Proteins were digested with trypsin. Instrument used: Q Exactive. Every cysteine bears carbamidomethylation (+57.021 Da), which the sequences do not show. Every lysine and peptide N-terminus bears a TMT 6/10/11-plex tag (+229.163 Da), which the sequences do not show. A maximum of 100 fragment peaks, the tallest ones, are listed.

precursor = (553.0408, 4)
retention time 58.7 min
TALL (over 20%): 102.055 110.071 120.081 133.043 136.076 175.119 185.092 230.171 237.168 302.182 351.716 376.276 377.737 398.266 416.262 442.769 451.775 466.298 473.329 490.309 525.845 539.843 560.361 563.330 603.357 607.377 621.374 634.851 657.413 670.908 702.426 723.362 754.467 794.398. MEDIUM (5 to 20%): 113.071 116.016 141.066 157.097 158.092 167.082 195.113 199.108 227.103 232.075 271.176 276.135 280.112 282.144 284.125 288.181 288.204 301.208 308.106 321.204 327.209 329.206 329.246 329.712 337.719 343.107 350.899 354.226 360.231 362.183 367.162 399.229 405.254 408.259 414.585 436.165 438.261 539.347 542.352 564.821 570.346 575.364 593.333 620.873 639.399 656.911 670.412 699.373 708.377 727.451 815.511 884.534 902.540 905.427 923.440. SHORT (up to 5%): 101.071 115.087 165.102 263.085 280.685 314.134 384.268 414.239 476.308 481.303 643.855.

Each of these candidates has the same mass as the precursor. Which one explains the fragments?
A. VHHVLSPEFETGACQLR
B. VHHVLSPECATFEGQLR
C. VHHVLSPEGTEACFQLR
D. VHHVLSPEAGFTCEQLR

C: VHHVLSPEGTEACFQLR.

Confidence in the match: 0.99
Marked peaks: 101.071 (immonium Q), 102.055 (immonium E), 110.071 (immonium H), 120.081 (immonium F), 133.043 (immonium C(cam)), 158.092 (y1-NH3), 175.119 (y1), 230.171 (cleaved tag), 271.176 (y2-NH3), 284.125 (internal-PEG), 288.204 (y2), 302.182 (b3++), 314.134 (internal-SPE), 351.716 (b4++), 362.183 (y5++), 408.259 (b5++), 416.262 (y3), 436.165 (internal-CFQ), 442.769 (b6-H2O++), 451.775 (b6++), 466.298 (b2), 563.330 (y4), 564.821 (b8++), 575.364 (a3), 593.333 (b9++), 603.357 (b3), 634.851 (b10-H2O++), 643.855 (b10++), 699.373 (b11-H2O++), 702.426 (b4), 708.377 (b11++), 723.362 (y5), 794.398 (y6), 815.511 (b5), 884.534 (b6-H2O), 902.540 (b6), 905.427 (y7-H2O), 923.440 (y7)